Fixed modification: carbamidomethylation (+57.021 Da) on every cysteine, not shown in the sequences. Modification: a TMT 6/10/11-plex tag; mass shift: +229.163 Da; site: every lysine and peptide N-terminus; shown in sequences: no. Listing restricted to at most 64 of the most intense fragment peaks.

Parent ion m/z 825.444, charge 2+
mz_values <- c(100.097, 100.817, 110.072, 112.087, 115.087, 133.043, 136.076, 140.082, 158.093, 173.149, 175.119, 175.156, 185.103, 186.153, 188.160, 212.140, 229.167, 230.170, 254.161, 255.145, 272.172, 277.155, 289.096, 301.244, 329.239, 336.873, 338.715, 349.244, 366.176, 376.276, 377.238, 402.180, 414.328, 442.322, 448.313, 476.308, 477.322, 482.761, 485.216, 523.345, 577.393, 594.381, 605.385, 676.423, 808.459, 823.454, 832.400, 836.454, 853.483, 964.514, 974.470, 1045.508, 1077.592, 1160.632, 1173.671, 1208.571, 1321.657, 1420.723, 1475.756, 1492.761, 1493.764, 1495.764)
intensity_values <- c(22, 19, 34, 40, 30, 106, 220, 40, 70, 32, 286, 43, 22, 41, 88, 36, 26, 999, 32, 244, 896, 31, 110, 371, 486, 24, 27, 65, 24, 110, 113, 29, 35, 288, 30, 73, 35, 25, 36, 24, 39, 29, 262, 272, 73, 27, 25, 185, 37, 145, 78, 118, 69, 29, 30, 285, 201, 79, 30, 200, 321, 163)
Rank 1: VLYACQLTAEPR (almost certain)
PTMs: only the fixed ones | Monoisotopic mass: 1648.8810 Da | Matched intensity: 75% | From protein: Elongation factor 2b (eef2b, Q6P3J5) | Protein positions: 728-739 | Species: Danio rerio | Measured neutral mass: 1648.873 Da
Annotation:
  112.09 imm R-NH3
  133.04 imm C(cam)
  136.08 imm Y
  158.09 y1-NH3
  175.12 y1
  230.17 intact tag
  254.16 y2-H2O
  255.15 y2-NH3
  272.17 y2
  277.16 int LY
  289.10 int CQ
  301.24 a1
  329.24 b1
  402.18 int CQL
  414.33 a2
  442.32 b2
  577.39 a3
  605.39 b3
  676.42 b4
  808.46 a5
  836.45 b5
  964.51 b6
  974.47 y8
  1045.51 y9
  1077.59 b7
  1160.63 b8-H2O
  1208.57 y10
  1321.66 y11

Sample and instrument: organism=Danio rerio. Sample details: material: testis; time: 21 days exposure. The peptides result from digestion with trypsin. Source instrument: Q Exactive.